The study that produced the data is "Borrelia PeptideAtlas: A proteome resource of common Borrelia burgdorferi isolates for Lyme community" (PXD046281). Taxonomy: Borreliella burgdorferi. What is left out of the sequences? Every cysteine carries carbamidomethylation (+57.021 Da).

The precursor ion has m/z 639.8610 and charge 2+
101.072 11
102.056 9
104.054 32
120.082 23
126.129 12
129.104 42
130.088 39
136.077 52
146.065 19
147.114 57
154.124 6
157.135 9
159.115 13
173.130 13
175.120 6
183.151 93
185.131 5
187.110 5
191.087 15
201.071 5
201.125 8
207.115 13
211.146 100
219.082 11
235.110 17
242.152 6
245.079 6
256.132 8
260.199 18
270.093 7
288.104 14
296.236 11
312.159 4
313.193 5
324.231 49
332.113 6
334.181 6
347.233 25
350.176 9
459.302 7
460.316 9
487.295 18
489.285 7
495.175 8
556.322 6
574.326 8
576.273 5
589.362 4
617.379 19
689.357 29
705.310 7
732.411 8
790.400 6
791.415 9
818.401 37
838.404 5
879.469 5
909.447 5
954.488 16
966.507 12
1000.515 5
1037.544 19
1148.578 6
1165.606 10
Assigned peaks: 147.114 -> y1 +K; 260.199 -> y2 +I; 617.379 -> y5 +SNR; 879.469 -> y7 +N[Deamidated]F; 966.507 -> y8 +S; 129.104 -> y1-H2O; 130.088 -> y1-NH3; 120.082 -> immonium F
Matches:
  KALSN[Deamidated]FSNRIK (0.95)
Mods: deamidation on N5 | Calculated monoisotopic mass: 1277.7092 Da | Share of listed intensity explained: 20% | Cleavages seen: 5 of 10 | Residues the ladder does not order: K1-L3, N5-F6, S7-R9